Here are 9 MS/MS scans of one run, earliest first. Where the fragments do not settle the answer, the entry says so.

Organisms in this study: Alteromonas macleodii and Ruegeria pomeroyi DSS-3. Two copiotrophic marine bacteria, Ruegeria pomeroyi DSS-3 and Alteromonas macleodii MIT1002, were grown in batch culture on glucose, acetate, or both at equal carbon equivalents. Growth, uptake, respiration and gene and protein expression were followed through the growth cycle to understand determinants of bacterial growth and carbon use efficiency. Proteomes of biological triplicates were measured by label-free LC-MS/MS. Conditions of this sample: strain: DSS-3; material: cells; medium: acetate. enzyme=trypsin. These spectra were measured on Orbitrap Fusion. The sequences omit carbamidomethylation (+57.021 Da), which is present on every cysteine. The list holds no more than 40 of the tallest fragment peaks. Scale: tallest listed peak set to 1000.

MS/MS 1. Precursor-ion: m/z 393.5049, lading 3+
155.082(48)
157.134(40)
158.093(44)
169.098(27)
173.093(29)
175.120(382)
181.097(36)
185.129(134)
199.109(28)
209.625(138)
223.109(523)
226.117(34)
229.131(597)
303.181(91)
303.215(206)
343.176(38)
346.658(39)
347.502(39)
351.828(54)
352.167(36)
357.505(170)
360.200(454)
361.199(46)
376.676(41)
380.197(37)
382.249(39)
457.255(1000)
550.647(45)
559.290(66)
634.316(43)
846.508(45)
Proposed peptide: no confident match

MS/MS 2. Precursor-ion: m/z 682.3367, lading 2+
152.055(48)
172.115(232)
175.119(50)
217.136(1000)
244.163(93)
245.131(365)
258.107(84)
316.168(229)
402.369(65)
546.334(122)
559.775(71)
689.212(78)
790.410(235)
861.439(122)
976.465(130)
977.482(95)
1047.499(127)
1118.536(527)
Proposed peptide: no reliable match
Seems to contain ions of: MIAADAEDAATRK (2+), giving b2 245.131, b3 316.168, y5 546.334, y7 790.410, y8 861.439, y9 976.465

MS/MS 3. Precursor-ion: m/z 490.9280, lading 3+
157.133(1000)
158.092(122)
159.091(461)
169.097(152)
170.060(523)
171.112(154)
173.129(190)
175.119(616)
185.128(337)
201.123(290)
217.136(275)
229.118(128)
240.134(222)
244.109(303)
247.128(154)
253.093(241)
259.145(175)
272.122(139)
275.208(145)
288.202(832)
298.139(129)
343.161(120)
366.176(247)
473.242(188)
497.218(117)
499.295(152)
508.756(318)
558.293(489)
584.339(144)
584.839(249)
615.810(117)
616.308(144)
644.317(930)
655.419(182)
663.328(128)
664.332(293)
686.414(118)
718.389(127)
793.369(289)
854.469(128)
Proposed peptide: no peptide assigned

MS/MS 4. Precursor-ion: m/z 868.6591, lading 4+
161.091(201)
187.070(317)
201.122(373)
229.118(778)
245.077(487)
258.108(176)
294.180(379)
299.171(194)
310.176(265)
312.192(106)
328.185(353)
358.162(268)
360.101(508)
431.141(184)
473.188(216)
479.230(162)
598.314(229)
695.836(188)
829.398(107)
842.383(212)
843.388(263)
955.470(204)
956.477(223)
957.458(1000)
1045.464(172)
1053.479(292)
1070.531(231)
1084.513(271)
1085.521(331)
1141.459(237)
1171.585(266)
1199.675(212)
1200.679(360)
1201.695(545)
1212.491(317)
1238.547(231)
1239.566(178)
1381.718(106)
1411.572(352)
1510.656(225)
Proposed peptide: unknown

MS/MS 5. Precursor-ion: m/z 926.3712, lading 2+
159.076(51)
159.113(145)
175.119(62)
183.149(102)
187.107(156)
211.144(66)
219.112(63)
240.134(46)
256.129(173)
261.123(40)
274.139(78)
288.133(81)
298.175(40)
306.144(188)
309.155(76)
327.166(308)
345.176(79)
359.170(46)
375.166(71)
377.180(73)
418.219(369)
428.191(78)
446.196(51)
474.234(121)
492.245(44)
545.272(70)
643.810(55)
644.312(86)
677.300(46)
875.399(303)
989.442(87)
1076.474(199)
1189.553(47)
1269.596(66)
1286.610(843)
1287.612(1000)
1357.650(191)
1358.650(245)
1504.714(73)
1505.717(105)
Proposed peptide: no reliable match
Seems to contain ions of: SVSAFAPISNPTGSDWGR (2+), giving y1 175.119, b2 187.107, b3 274.139, b4 345.176, y3 418.219, b5 492.245, y6 677.300, y8 875.399, y9 989.442, y10 1076.474, y11 1189.553, y12 1286.610, y13 1357.650, y14 1504.714

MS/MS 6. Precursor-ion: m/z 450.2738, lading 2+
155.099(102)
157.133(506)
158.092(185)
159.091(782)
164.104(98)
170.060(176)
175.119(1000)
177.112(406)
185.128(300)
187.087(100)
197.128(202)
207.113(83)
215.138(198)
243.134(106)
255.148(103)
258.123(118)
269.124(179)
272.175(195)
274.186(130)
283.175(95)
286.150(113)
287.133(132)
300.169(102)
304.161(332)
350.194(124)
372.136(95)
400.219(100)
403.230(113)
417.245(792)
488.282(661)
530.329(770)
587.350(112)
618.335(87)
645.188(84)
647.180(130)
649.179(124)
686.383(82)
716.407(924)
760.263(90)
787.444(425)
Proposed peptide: IARALAER, probability 0.55
Peak identities:
157.133 → a2
158.092 → y1-17
175.119 → y1
185.128 → b2
286.150 → y2-18
287.133 → y2-17
304.161 → y2
488.282 → y4
Apparently also in the isolation window: LAWLLER (2+), giving y3 417.245, y4 530.329, y5 716.407, y6 787.444

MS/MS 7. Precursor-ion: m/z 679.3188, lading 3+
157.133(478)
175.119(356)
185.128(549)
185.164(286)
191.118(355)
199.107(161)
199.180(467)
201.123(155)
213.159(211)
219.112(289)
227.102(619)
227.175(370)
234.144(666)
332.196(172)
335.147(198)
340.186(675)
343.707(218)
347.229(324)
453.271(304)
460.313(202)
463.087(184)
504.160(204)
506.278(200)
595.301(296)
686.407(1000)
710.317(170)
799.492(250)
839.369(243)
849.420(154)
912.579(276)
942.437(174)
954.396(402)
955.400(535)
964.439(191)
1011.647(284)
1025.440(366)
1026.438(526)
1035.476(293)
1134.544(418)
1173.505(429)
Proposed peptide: unknown

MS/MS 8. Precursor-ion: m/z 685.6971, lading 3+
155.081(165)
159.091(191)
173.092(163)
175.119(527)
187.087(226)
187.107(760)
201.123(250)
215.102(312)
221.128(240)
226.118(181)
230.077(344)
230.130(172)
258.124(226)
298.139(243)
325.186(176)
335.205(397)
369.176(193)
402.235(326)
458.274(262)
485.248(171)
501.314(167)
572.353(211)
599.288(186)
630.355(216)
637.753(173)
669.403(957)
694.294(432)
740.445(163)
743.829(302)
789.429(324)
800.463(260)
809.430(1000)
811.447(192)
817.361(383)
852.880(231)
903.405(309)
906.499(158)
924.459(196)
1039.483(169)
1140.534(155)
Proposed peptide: no confident match
Seems to contain ions of: DNTDDPLNYFR (2+), giving y1 175.119, b2 230.077, y3 485.248, y6 809.430, y7 924.459, y8 1039.483, y9 1140.534

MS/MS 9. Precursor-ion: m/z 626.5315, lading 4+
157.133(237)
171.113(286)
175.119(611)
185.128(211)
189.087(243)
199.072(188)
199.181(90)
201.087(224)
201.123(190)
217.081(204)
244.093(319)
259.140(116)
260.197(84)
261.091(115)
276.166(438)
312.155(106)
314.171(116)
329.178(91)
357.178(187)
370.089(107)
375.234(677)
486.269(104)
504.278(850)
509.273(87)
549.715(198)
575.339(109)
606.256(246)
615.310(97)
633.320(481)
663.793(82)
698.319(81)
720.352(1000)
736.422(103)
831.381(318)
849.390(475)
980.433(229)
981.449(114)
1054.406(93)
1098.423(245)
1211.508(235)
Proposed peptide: unassigned